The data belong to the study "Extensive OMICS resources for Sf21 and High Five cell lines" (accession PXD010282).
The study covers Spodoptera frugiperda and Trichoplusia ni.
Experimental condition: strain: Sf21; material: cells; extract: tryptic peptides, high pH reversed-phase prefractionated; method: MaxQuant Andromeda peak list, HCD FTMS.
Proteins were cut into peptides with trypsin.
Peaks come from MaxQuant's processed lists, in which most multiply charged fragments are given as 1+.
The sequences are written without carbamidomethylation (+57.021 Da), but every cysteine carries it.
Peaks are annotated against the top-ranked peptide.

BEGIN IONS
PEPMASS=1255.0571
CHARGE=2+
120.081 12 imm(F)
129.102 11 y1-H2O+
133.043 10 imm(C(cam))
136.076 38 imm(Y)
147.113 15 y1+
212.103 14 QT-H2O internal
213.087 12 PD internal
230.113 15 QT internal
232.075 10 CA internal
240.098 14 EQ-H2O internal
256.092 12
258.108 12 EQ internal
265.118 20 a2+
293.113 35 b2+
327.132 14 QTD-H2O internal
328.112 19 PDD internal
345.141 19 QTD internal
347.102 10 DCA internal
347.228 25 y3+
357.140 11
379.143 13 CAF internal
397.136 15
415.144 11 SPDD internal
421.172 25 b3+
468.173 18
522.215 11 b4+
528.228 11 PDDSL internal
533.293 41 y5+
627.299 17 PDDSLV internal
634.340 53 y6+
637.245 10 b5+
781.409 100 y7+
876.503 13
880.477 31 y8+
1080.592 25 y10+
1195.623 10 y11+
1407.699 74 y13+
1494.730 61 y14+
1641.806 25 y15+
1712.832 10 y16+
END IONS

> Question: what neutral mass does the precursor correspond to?
Subtract 1.00728 from the m/z and multiply the result by 2: 2508.100 Da.

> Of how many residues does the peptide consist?
22 residues long.

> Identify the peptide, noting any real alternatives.
1. YEQTDCAFSPDDSLVFTGESLK, secure, 99%

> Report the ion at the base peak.
m/z 781.409: y7+, the last 7 residues (FTGESLK), charge 1+.

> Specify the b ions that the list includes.
b2, b3, b4 and b5.

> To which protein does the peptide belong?
Gastrulation defective protein 1 homolog (LOC118277559, A0A9R0DG99, Spodoptera frugiperda), residues 437 to 458 (not unique: other genes encoding it, 1).